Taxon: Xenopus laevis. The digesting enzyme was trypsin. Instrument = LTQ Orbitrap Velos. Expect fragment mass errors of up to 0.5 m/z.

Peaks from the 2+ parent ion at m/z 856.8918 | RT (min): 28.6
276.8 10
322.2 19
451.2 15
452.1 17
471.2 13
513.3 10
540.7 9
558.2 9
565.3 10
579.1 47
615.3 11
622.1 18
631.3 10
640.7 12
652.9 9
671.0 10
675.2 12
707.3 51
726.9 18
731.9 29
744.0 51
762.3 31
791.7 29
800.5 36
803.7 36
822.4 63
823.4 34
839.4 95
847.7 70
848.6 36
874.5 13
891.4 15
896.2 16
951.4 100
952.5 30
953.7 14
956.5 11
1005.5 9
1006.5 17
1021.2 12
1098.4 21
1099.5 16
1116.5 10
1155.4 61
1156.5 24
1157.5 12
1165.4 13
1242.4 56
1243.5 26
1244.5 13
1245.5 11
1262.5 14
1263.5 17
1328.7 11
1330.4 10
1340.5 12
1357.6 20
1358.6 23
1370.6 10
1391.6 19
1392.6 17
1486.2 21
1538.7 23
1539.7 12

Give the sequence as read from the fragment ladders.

Since the precursor at m/z 856.8918 has charge 2+, its neutral mass is 1711.769 Da.

y series (read from the C-terminus; start 19.018, water plus a proton):
y2 322.2: +303.2 = a gap, perhaps F + R, or M(+15.99) + R
y3 451.2: +129.0 = E
y4 579.1: +127.9 = K/Q
y5 707.3: +128.2 = K/Q
y6 822.4: +115.1 = D
y7 951.4: +129.0 = E
y8 1098.4: +147.0 = F
y9 1155.4: +57.0 = G
y10 1242.4: +87.0 = S
y11 1357.6: +115.2 = D
Between the last y ion and the whole peptide (MH+): 355.2 = a gap (residues unknown)

b series, N-terminal end first, starting from the mass of a proton (1.007):
b 471.2: +470.2 = a gap (residues unknown)
b 558.2: +87.0 = S
b 615.3: +57.1 = G
b 762.3: +147.0 = F
b 891.4: +129.1 = E
b 1006.5: +115.1 = D
b 1262.5: +256.0 = maybe K/Q + K/Q
b 1391.6: +129.1 = E
b 1538.7: +147.1 = F
Whole peptide (MH+, less water) minus the last b ion: 156.1 = R

From these steps alone: (355.2 Da)DSGFED(K/Q)(K/Q)EFR.

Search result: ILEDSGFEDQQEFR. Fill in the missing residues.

355.2 Da is ILE, whose residues add up to 355.211.
The whole peptide comes to 1711.769 Da, against 1711.769 measured.

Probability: 99%
Peak identities:
ion	m/z
y2	322.2
y3	451.2
b4	471.2
b5	558.2
y4	579.1
b6	615.3
y5	707.3
y12^2+	744.0
b7	762.3
y13^2+	800.5
y6	822.4
y6 M+1	823.4
p-H2O^2+	847.7
b8	891.4
y7	951.4
y7 M+1	952.5
b9	1006.5
y8	1098.4
y8 M+1	1099.5
b10-H2O	1116.5
y9	1155.4
y9 M+1	1156.5
y10	1242.4
y10 M+1	1243.5
b11	1262.5
y11-NH3	1340.5
y11	1357.6
b12	1391.6
b12 M+1	1392.6
b13	1538.7
b13 M+1	1539.7